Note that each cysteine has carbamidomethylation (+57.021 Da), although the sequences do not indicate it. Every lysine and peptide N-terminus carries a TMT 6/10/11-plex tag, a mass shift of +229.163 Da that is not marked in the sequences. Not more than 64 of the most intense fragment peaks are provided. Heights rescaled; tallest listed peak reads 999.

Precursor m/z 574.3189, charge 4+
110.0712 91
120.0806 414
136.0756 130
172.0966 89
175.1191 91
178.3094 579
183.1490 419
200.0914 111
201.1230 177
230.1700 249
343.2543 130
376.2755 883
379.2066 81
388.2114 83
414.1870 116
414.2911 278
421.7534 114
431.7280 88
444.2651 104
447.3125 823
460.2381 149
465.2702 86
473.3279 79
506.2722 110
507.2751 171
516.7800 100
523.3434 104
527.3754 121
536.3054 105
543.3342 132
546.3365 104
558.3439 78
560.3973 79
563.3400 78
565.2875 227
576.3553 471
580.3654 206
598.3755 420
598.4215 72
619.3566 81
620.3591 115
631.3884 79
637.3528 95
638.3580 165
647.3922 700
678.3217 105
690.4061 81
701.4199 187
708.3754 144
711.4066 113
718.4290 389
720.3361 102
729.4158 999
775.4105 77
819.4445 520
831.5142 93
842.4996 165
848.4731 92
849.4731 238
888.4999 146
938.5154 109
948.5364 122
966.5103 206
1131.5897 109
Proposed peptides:
#1 IAPSMLSSDFANLAAEAK (confident)
Theoretical neutral mass: 2293.2394 Da
Precursor error: +3.1 ppm
Intensity explained: 52%
Cleavages seen: 12 of 17
Precursor neutral mass: 2293.246 Da
Order not shown by the fragments: P3-S4, S7-D9, F10-N12
Peak identities: 120.0806 (immonium F), 201.1230 (int(LS)), 230.1700 (cleaved tag), 343.2543 (b1), 376.2755 (y1), 414.2911 (b2), 447.3125 (y2), 558.3439 (y3-H2O), 576.3553 (y3), 580.3654 (b4-H2O), 598.3755 (b4), 647.3922 (y4), 701.4199 (a5), 711.4066 (b5-H2O), 718.4290 (y5), 729.4158 (b5), 831.5142 (y6), 842.4996 (b6), 1131.5897 (b9)

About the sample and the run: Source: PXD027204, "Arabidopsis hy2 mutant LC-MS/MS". organism=Arabidopsis thaliana. Sample details: strain: Col-4; material: seedlings; genotype: wild type; medium: half-strength Murashige and Skoog, 1% sucrose, agar; fraction: 5. The digest was prepared with trypsin. Instrument: Orbitrap Fusion Lumos (fragmentation by HCD).